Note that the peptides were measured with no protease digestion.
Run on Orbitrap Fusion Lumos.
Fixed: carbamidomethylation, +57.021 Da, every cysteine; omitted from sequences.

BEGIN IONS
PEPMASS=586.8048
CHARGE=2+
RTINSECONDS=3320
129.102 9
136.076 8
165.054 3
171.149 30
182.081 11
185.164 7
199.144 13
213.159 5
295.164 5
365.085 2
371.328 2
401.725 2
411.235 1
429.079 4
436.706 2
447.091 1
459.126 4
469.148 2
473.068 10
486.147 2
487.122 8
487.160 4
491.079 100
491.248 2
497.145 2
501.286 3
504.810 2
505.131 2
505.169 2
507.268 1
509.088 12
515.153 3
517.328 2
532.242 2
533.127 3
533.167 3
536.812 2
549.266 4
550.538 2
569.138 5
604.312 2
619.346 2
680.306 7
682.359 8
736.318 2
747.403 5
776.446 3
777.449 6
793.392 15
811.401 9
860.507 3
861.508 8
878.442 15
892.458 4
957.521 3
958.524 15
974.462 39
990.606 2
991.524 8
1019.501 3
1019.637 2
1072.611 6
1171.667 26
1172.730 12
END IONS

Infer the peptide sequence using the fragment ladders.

The precursor m/z of 586.8048 at charge 2+ translates to a neutral mass of 1171.595 Da.

The y-ion series, read from the C-terminus, with a start of 19.018 (water plus a proton):
y1 182.081: +163.063 = Y
y2 295.164: +113.083 = L/I
y 682.359: +387.195 = a stretch that the mass alone does not identify
y 811.401: +129.042 = E
y 974.462: +163.061 = Y
Step from the last y ion to MH+: 198.14 = a mass that would fit V + V

Starting from a proton (1.007), the b series reads from the N-terminus:
b2 199.144: +198.137 = a mass that would fit V + V
b4 491.248: +292.104 = a mass that would fit E + Y
b5 619.346: +128.098 = K
b6 747.403: +128.057 = Q
b7 878.442: +131.039 = M
b8 991.524: +113.082 = L/I
Step from the final b ion to the whole peptide (MH+ - H2O): 163.07 = Y

Sequence with mass gaps: [198.137 Da]YEKQMLY. L stands for leucine or isoleucine, which have the same mass.

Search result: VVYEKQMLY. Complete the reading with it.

VV weighs 198.137, for the gap of 198.137.
Its calculated mass is 1171.595 Da, and the precursor gives 1171.595.

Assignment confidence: confident
Marked peaks:
136.076,imm Y
171.149,a2
182.081,y1
199.144,b2
295.164,y2
491.248,b4
501.286,internal-KQML
549.266,internal-YEKQ
619.346,b5
682.359,y5
747.403,b6
793.392,y6-H2O
811.401,y6
878.442,b7
974.462,y7
991.524,b8